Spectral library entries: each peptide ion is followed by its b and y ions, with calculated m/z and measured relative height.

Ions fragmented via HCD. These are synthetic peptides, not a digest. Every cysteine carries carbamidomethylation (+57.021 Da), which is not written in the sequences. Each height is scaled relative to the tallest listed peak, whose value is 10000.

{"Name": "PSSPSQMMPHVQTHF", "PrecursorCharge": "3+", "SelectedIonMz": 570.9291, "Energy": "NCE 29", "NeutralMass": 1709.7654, "moz": [185.092, 272.124, 303.145, 404.193, 433.219, 532.251, 584.267, 628.289, 631.320, 671.805, 704.821, 715.308, 720.332, 763.848, 768.379, 807.364, 865.432, 996.472, 1127.512], "I": [5098, 2100, 1300, 700, 3000, 1899, 2500, 1300, 1400, 1200, 1100, 1801, 7402, 3000, 2400, 2600, 10000, 1899, 1300], "ann": ["b2", "b3", "y2", "y3", "y7++", "y4", "b6", "y10++", "y5", "y11++", "b13++", "b7", "y12++", "y13++", "y6", "y14++", "y7", "y8", "y9"]}

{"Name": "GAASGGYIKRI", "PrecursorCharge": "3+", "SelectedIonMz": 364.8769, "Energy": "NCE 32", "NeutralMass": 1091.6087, "moz": [129.066, 132.102, 200.103, 265.195, 288.203, 346.726, 375.237, 403.748, 416.298, 447.264, 482.782, 529.382, 692.445, 749.467, 806.488, 893.520], "I": [5098, 200, 400, 500, 2300, 1899, 3301, 6802, 10000, 8301, 1700, 9102, 2600, 3301, 6201, 1801], "ann": ["b2", "y1", "b3", "y4++", "y2", "y5++", "y6++", "y7++", "y3", "y8++", "y9++", "y4", "y5", "y6", "y7", "y8"]}

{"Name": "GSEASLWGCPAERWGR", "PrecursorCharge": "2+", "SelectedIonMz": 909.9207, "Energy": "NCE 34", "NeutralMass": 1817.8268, "moz": [145.061, 175.119, 232.140, 274.103, 345.140, 418.220, 432.173, 516.246, 544.756, 545.257, 574.321, 637.796, 694.338, 731.336, 737.854, 773.373, 788.357, 837.894, 871.453, 948.388, 1031.484, 1088.505, 1274.585, 1644.722], "I": [1200, 4800, 2400, 2800, 2400, 4534, 2000, 2534, 1866, 2134, 2400, 3867, 1866, 1067, 2666, 10000, 933, 1200, 3201, 667, 933, 3999, 2534, 1733], "ann": ["b2", "y1", "y2", "b3", "b4", "y3", "b5", "y8++", "y9++", "b6", "y4", "y10++", "y11++", "b7", "y12++", "y13++", "b8", "y14++", "y7", "b9", "y8", "y9", "y10", "b15"]}

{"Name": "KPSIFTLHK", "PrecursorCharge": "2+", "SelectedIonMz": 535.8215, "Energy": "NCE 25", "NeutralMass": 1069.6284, "moz": [147.113, 226.155, 284.172, 397.256, 426.271, 462.769, 471.774, 498.303, 573.340, 645.372, 674.387, 758.456, 787.471, 845.488, 924.530, 942.541], "I": [3101, 2600, 1899, 300, 600, 3899, 8701, 400, 400, 1400, 200, 700, 2800, 3301, 3799, 10000], "ann": ["y1", "b2", "y2", "y3", "b4", "b8++", "y8++", "y4", "b5", "y5", "b6", "y6", "b7", "y7", "b8", "y8"]}